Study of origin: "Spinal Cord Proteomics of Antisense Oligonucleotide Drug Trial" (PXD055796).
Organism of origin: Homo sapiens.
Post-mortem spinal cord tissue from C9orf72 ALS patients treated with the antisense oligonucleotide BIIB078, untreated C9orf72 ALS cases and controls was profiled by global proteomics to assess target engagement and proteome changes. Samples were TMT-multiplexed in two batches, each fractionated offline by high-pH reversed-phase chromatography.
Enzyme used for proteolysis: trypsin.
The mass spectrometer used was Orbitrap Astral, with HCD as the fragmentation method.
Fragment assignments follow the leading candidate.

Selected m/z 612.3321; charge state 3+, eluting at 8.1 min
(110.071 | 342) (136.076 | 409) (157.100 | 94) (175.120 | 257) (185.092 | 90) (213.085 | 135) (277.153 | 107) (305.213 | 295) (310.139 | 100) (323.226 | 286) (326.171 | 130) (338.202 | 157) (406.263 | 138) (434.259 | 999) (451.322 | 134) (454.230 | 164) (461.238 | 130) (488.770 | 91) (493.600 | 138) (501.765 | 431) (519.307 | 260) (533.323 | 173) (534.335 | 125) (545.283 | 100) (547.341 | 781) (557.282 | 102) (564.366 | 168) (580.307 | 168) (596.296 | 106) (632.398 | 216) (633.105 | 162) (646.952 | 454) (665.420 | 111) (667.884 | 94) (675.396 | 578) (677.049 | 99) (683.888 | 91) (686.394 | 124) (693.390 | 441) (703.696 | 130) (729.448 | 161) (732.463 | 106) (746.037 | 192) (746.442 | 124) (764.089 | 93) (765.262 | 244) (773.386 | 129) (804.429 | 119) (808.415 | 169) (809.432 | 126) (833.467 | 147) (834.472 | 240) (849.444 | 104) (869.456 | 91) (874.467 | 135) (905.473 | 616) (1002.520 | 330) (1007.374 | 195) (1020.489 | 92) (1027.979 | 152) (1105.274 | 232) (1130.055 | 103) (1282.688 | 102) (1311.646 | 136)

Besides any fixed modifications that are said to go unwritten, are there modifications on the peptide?
Yes. To report: a TMTpro tag on the N-terminus.

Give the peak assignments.
434.259	b1
547.341	b2
905.473	y7
675.396	b3
693.390	y5
501.765	y8++
136.076	Imm-Y
1002.520	y8
305.213	tag ion
175.120	y1
808.415	y6
580.307	y4
833.467	b5
406.263	a1
213.085	int PD
326.171	int PDL
746.442	b4
277.153	int LY
310.139	int PPD
545.283	y9++
185.092	int SP

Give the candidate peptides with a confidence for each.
{"(+304.21)-ELQASPPDLYIER": "near certain"}

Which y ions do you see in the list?
y1, y4, y5, y6, y7, y8 and y9.

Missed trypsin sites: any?
No missed cleavages.

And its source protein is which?
CDK2-associated and cullin domain-containing protein 1 (CACUL1, Q86Y37), residues 197 to 209.

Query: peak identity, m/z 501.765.
m/z 501.765: y8++, the last 8 residues (PPDLYIER), charge 2+.